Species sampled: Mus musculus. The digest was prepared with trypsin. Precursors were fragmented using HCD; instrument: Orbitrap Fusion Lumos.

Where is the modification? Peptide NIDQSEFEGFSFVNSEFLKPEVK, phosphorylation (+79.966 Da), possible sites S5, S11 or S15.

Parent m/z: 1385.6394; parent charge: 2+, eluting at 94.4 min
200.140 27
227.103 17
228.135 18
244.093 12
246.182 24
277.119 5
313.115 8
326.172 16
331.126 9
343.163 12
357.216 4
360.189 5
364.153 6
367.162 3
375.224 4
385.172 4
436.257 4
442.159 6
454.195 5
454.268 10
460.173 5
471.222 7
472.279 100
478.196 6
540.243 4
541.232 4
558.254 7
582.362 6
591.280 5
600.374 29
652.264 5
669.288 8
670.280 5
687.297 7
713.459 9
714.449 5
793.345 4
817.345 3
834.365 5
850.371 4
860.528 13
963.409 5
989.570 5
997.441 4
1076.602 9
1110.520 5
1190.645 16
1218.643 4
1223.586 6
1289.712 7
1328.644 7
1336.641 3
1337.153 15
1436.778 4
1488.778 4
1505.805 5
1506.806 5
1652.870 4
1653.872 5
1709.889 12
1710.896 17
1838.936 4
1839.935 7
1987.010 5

Placement on S11 fits y(9) at 1076.602, y(10) at 1190.645 and y(11) at 1289.712; placement on S15 does not. Compatible with b(5) at 558.254, b(6) at 687.297 and b(7) at 834.365: S11. Not compatible: S5. S11 carries the modification: NIDQSEFEGFS(ph)FVNSEFLKPEVK.

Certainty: 99%
Fragment matches: [(472.279, "y(4)"), (600.374, "y(5)"), (200.140, "a(2)"), (246.182, "y(2)"), (228.135, "b(2)"), (227.103, "internal-PE"), (1710.896, "y(15)-98 isotope"), (1190.645, "y(10)"), (326.172, "internal-PEV"), (860.528, "y(7)"), (343.163, "b(3)"), (244.093, "internal-DQ"), (1709.889, "y(15)-98"), (454.268, "y(4)-18"), (713.459, "y(6)"), (1076.602, "y(9)"), (331.126, "internal-DQS"), (669.288, "b(6)-18"), (313.115, "internal-DQS-18"), (471.222, "b(4)"), (1839.935, "y(16)-98 isotope"), (558.254, "b(5)"), (1289.712, "y(11)"), (687.297, "b(6)"), (364.153, "internal-SEF"), (478.196, "internal-NSEF"), (582.362, "y(5)-18"), (1506.806, "y(13)-98 isotope"), (277.119, "internal-EF"), (834.365, "b(7)"), (454.195, "b(4)-17"), (963.409, "b(8)"), (1653.872, "y(14)-98 isotope"), (989.570, "y(8)"), (1505.805, "y(13)-98"), (1436.778, "y(12)"), (357.216, "y(3)-18"), (1838.936, "y(16)-98"), (541.232, "b(5)-17"), (540.243, "b(5)-18"), (1652.870, "y(14)-98"), (375.224, "y(3)"), (817.345, "b(7)-17"), (1336.641, "precursor-98(2+)")]